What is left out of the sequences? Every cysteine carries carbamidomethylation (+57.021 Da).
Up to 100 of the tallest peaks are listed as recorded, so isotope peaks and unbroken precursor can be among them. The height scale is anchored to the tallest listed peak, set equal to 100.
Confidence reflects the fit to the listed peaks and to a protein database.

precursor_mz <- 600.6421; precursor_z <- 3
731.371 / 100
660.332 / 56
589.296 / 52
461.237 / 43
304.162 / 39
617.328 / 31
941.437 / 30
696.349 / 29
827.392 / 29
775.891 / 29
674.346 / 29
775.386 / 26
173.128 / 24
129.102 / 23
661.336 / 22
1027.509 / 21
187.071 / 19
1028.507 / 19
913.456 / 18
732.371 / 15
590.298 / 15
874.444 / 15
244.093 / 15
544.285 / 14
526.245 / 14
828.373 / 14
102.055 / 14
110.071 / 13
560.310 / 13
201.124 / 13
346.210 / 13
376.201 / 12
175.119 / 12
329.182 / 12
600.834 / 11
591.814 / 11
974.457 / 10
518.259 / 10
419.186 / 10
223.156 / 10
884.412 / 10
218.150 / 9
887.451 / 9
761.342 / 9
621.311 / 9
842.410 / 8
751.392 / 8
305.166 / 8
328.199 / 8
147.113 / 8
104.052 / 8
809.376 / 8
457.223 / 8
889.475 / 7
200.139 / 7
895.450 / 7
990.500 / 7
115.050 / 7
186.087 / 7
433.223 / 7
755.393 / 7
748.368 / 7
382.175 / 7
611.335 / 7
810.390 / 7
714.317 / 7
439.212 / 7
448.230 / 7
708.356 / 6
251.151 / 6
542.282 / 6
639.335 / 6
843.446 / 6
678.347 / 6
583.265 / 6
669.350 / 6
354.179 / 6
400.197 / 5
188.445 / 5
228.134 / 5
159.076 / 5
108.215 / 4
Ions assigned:
* 175.119 = y1 +R
* 304.162 = y2 +E
* 419.186 = y3 +D
* 518.259 = y4 +V
* 589.296 = y5 +A
* 660.332 = y6 +A
* 887.451 = y8 +NL
* 201.124 = b2 +SL
* 755.393 = b7
* 842.410 = b8 +S
* 913.456 = b9 +A
* 1027.509 = b10 +N
* 895.450 = b9-H2O
* 448.230 = b9-H2O++
* 173.128 = a2
* 102.055 = imm E
* 305.166 = y2 isotope
* 590.298 = y5 isotope
* 661.336 = y6 isotope
* 1028.507 = b10 isotope
Ranking:
1. SLEKPEASANLAAVDER	very strong, 99%
Precursor mass error: -0.9 ppm; Intensity explained: 31%; Protein: RNA helicase (TGME49_221660, S8GJH3); Residues: 727-743; Measured neutral mass: 1798.904 Da; Residues the ladder does not order: S1-L2, E3-A7
Apparently also in the isolation window: LGMHSLGMGGEGGGVDQAK, charge 3, m/z 600.95; its peaks: y1 147.113, y2 218.150, y3 346.210, b4 439.212, y4 461.237, b5 526.245, y6 617.328, y7 674.346, b7 696.349, y8 731.371, b8 827.392, b9 884.412, b10 941.437, y11 974.457

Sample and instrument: Organism of origin: Toxoplasma gondii ME49. Sample conditions: strain: ME49; extract: in-gel tryptic digest. Proteins were proteolysed with trypsin. Instrument: Orbitrap Eclipse.